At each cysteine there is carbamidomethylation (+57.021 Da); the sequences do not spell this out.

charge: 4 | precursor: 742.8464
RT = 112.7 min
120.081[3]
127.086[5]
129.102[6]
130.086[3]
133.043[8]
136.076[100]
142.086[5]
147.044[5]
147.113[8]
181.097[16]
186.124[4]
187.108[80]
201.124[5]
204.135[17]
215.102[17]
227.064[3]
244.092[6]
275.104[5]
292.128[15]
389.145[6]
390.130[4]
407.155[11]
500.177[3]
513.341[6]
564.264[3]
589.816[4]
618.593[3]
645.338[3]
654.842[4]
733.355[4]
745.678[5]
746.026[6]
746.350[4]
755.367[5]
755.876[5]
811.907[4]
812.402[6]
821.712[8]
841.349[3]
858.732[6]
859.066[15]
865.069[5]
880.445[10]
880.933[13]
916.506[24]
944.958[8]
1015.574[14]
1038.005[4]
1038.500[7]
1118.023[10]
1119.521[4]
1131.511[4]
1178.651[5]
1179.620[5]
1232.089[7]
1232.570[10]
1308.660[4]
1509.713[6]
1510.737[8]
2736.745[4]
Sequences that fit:
1. DVYQDLCWEHLSDEYVCSRPLVGK (0.99)
Molecular formula: C130H194N34O42S2; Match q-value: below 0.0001; Organism: Homo sapiens; Termini: one end was not made by the enzyme
Fragment assignments: 147.113 = y1; 204.135 = y2; 513.341 = y5; 916.506 = y8; 1015.574 = y9; 1178.651 = y10; 589.816 = y10++; 1509.713 = y13; 755.367 = y13++; 811.907 = y14++; 880.445 = y15++; 944.958 = y16++; 1038.005 = y17++; 1118.023 = y18++; 745.678 = y18+++; 1232.089 = y20++; 821.712 = y20+++; 215.102 = b2; 129.102 = y1-H2O; 130.086 = y1-NH3; 186.124 = y2-H2O; 645.338 = y11-H2O++; 187.108 = a2; 201.124 = internal-LS; 244.092 = internal-QD; 292.128 = internal-YQ; 407.155 = internal-YQD; 133.043 = imm. C(cam); 136.076 = imm. Y; 812.402 = y14++ M+1; 1038.500 = y17++ M+1

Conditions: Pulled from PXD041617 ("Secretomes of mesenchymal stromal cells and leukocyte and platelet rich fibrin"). The biological material was derived from Homo sapiens. Conditions of this sample: material: L-PRF conditioned medium; extract: conditioned medium, 3 kDa ultrafiltration. The enzyme used for digestion was trypsin. The instrument was LTQ Orbitrap Elite, and the fragmentation method was HCD.